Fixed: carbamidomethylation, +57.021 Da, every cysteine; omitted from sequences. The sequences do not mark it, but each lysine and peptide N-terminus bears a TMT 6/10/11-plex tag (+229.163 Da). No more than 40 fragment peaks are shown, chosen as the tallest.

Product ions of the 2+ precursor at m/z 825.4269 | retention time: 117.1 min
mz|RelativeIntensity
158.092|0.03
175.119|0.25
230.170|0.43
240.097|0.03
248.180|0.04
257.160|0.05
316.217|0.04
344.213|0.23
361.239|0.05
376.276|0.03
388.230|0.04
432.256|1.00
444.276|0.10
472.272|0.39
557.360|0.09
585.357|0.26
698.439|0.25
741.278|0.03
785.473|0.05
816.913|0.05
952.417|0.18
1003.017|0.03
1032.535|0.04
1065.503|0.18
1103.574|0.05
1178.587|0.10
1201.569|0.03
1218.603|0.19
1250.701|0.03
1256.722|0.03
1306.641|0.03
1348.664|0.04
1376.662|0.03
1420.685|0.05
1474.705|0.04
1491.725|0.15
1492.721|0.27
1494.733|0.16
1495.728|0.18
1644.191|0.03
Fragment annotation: 175.119 (y1) | 432.256 (y4) | 952.417 (y9) | 1065.503 (y10) | 1178.587 (y11) | 1306.641 (y12) | 344.213 (b1) | 472.272 (b2) | 585.357 (b3) | 698.439 (b4) | 785.473 (b5) | 1032.535 (b7) | 1103.574 (b8) | 1218.603 (b9) | 1376.662 (b11) | 158.092 (y1-17) | 257.160 (y2-17) | 1201.569 (b9-17) | 316.217 (a1) | 444.276 (a2) | 557.360 (a3) | 816.913 (precursor-17(2+)) | 230.170 (cleaved tag)
First choice: NQLLSCSADGTVR
Estimated probability: 99%
Also possible: n/a
Intensity explained: 77% | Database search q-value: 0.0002 | Source protein: Striatin-3 (STRN3, Q13033) | Protein positions: 599-611

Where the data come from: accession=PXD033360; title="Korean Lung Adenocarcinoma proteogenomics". The origin of the sample is Homo sapiens. Sample details: material: lung tissue; clinical group: never-smoker lung adenocarcinoma without EGFR or ALK alteration; extract: tryptic peptides, high-pH reversed-phase fraction, global proteome; fraction: 16. The peptides result from digestion with trypsin. MS/MS on Q Exactive, fragmentation by HCD.